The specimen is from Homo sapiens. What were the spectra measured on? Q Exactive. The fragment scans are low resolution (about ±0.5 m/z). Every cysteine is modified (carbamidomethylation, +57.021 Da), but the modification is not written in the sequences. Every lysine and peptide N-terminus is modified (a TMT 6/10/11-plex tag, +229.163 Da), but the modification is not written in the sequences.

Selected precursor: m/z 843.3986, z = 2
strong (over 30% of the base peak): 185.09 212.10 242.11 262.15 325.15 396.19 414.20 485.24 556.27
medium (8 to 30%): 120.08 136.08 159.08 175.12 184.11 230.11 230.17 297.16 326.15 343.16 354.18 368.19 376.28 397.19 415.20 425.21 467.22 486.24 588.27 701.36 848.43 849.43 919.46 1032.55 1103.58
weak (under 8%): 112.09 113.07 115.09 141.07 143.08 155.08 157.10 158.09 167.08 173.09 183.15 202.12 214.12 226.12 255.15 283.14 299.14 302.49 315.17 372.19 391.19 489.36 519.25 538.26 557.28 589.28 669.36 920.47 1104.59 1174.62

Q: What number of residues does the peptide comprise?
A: Residues: 9.

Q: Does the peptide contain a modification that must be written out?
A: Yes, as follows: phosphorylation on S1 and phosphorylation on Y8.

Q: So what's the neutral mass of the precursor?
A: 1684.783 Da, calculated as (m/z − 1.00728) × 2.

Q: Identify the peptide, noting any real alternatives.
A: S[Phospho]WALADNY[Phospho]K (0.90)

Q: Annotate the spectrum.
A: 485.24 = b(2)-H3PO4, 556.27 = b(3)-H3PO4, 848.43 = y(4), 919.46 = y(5), 376.28 = y(1), 486.24 = b(2)-H3PO4 iso1, 159.08 = Imm-W, 849.43 = y(4) iso1, 1032.55 = y(6), 1103.58 = y(7), 920.47 = y(5) iso1, 557.28 = b(3)-H3PO4 iso1, 669.36 = b(4)-H3PO4, 1104.59 = y(7) iso1

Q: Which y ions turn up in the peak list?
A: y1, y4, y5, y6 and y7.

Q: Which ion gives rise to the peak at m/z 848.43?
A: The ion y(4) accounts for m/z 848.43: the last 4 residues (DNYK), charge 1+.